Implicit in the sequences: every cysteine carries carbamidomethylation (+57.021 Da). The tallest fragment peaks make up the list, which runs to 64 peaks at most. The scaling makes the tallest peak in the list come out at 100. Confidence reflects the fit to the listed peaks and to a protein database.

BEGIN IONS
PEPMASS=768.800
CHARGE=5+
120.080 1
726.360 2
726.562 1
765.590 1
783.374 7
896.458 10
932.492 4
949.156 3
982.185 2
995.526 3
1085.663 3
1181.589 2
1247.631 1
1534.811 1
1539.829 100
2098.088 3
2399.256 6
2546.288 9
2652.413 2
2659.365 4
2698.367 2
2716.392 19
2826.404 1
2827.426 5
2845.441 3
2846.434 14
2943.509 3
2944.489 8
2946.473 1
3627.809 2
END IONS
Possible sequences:
  VIHDNFGIVEGLM[Oxidation]TTVHAITATQKTVDGPSGKLW[Dioxidation]R (0.35)
  something unlisted (0.65)
Fragment annotation: y25 2716.392; b8 896.458; y23 2546.288; y27 2944.489; b7 783.374; y22 2399.256; y26-H2O 2827.426; y8 932.492; y24 2659.365; y26 2845.441; y26^3 949.156; b9 995.526; y19 2098.088; y25-CH4SO 2652.413; b11 1181.589; y25-H2O 2698.367; b6 726.360; y33 3627.809; immonium F 120.080; y11 1247.631

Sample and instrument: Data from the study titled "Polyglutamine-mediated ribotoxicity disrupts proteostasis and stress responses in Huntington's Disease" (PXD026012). Species listed for the study: Homo sapiens and Mus musculus. Sample conditions: method: HCD, Orbitrap MS/MS peak list (MaxQuant). The digest was prepared with trypsin. Note that fragments of known charge are reported as if singly charged.